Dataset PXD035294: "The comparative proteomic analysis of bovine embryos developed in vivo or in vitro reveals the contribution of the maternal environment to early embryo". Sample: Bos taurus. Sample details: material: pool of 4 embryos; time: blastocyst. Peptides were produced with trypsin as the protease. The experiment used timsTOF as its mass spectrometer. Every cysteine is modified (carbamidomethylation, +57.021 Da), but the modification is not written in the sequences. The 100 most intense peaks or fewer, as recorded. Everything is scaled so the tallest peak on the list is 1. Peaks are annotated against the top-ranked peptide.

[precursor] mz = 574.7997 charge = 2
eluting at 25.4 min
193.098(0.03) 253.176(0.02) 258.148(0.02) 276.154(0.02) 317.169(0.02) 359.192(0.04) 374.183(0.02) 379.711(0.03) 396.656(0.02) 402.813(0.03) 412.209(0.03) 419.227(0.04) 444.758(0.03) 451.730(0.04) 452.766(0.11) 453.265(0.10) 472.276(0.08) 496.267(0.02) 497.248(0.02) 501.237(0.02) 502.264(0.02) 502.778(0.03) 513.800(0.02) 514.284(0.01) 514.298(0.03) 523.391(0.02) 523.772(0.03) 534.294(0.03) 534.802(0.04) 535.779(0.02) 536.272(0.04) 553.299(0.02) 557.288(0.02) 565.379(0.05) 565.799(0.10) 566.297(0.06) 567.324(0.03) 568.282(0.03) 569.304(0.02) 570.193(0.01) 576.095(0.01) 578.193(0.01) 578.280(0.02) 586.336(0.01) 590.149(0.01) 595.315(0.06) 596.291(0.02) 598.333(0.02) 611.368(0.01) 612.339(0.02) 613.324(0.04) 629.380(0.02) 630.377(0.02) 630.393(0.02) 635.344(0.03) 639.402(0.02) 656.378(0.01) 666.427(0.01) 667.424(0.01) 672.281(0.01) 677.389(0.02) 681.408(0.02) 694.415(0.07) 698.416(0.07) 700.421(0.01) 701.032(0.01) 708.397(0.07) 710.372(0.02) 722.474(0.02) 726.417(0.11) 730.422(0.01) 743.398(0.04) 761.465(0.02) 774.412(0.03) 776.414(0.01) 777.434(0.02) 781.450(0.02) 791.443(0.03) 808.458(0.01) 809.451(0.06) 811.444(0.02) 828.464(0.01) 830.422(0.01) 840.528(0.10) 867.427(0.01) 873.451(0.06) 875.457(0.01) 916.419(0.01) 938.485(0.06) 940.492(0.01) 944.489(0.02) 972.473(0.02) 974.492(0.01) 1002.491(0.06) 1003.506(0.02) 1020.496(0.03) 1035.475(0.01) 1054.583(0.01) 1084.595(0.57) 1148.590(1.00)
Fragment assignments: y2-H2O at 258.148, y2 at 276.154, y3-CH4SO at 359.192, y7 2+ at 452.766, y7 2+ isotope at 453.265, y4-CH4SO at 472.276, y4 at 536.272, precursor-H2O 2+ at 565.799, precursor-H2O 2+ isotope at 566.297, b5-H2O at 595.315, b5-NH3 at 596.291, b5 at 613.324, y5 at 635.344, a6 at 698.416, b6-H2O at 708.397, b6 at 726.417, y6-NH3 at 774.412, y6 at 791.443, b7-CH4SO at 809.451, y7-CH4SO at 840.528, b7 at 873.451, a8 at 974.492, b8 at 1002.491, precursor at 1148.590
Proposed peptides:
  EDLRVLM[Oxidation]EK 99%
Calculated mass: 1147.5907 Da | Error: -5.1 ppm | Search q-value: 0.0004 | Order not fixed by the main ion series: E1-D2